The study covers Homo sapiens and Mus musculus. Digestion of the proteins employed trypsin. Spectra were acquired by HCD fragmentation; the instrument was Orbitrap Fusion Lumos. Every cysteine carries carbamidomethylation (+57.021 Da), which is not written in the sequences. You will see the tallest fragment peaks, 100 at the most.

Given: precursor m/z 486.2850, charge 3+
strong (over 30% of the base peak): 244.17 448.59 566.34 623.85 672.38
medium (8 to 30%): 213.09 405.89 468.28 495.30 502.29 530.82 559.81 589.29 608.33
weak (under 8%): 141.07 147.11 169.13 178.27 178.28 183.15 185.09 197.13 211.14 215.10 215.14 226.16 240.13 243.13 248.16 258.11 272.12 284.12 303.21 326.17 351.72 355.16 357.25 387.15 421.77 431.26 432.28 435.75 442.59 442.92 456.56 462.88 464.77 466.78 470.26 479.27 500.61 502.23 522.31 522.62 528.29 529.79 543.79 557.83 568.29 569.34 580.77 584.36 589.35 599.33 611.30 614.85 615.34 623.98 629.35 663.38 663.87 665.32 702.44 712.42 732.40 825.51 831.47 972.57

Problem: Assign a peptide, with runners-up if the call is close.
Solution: IPDAAFIQAARRK [very high]

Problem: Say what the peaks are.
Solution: 147.11: y1 | 183.15: a2 | 185.09: internal PD-CO | 211.14: b2 | 213.09: internal PD | 258.11: internal DAA | 284.12: internal PDA | 303.21: y2 | 326.17: b3 | 355.16: internal PDAA | 421.77: y7 2+ | 448.59: y12 3+ | 495.30: y8 2+ | 502.23: internal PDAAF | 522.31: y9-NH3 2+ | 530.82: y9 2+ | 557.83: y10-NH3 2+ | 566.34: y10 2+ | 584.36: y5-NH3 | 614.85: y11-H2O 2+ | 615.34: y11-NH3 2+ | 623.85: y11 2+ | 663.38: y12-H2O 2+ | 663.87: y12-NH3 2+ | 672.38: y12 2+ | 712.42: y6-NH3 | 825.51: y7-NH3 | 972.57: y8-NH3